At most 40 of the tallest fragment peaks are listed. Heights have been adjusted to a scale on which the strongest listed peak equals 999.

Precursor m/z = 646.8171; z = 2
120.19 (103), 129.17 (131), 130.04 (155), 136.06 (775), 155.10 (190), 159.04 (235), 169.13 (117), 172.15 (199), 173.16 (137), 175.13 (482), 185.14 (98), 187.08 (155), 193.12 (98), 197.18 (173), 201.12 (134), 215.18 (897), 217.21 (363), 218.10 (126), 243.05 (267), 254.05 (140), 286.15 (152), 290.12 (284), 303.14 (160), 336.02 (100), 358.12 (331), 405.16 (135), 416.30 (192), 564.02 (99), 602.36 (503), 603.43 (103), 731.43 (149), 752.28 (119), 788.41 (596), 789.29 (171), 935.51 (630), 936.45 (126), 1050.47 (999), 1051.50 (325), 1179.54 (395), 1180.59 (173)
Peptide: IEDFGEWLQR (prob. 0.99)
PTMs: none; Mass error: -0.0 ppm; Matched intensity: 65%; Cleavages seen: 9 of 9; Protein: Linear gramicidin synthetase subunit D (mps2, Q3L891); Position in protein: 2467-2476; Measured neutral mass: 1291.620 Da; Order not fixed by the main ion series: none
Annotation:
| m/z | ion |
|---|---|
| 120.19 | immonium F |
| 159.04 | immonium W |
| 175.13 | y_1 |
| 215.18 | a_2 |
| 243.05 | b_2 |
| 286.15 | y_2-NH3 |
| 303.14 | y_2 |
| 358.12 | b_3 |
| 416.30 | y_3 |
| 602.36 | y_4 |
| 603.43 | y_4 13C |
| 731.43 | y_5 |
| 788.41 | y_6 |
| 789.29 | y_6 13C |
| 935.51 | y_7 |
| 936.45 | y_7 13C |
| 1050.47 | y_8 |
| 1051.50 | y_8 13C |
| 1179.54 | y_9 |
| 1180.59 | y_9 13C |

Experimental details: The sample analysed here came from Mycolicibacterium smegmatis. Proteins were subjected to digestion with trypsin. Recorded on Orbitrap Fusion. MS2 resolution: low (0.5 m/z tolerance).